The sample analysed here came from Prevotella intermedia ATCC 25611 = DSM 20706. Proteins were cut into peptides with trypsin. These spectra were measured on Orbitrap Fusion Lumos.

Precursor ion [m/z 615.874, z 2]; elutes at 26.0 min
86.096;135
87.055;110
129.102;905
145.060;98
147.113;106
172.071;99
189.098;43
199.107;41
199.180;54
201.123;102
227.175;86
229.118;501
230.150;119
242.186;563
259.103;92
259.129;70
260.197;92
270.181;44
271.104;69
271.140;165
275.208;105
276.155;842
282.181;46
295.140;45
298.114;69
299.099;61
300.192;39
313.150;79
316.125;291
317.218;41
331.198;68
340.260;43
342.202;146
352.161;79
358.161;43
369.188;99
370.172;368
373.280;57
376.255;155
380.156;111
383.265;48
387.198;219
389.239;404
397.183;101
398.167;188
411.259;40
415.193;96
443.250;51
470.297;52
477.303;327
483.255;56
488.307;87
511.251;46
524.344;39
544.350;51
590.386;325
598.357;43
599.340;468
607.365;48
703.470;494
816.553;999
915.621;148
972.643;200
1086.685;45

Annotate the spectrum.
147.113: y1, 275.208: y2, 376.255: y3, 477.303: y4, 590.386: y5, 703.470: y6, 816.553: y7, 915.621: y8, 972.643: y9, 1086.685: y10, 145.060: b2, 259.103: b3, 316.125: b4, 415.193: b5, 129.102: y1-H2O, 298.114: b4-H2O, 299.099: b4-NH3, 397.183: b5-H2O, 398.167: b5-NH3, 511.251: b6-NH3, 387.198: a5, 607.365: p-NH3(2+), 270.181: int GVI, 271.140: int NGV, 331.198: int TTK, 340.260: int III, 383.265: int GVII, 86.096: imm(L/I), 87.055: imm(N)

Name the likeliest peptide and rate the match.
1. GSNGVIIITTKK (firm, 99%)

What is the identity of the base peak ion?
For m/z 816.553, the assignment is y7: the last 7 residues (IIITTKK), charge 1+.

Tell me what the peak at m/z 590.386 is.
Peak m/z 590.386 -> y5: the last 5 residues (ITTKK), charge 1+.

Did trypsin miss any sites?
Yes, 1: after K11.

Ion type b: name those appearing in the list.
b2, b3, b4 and b5.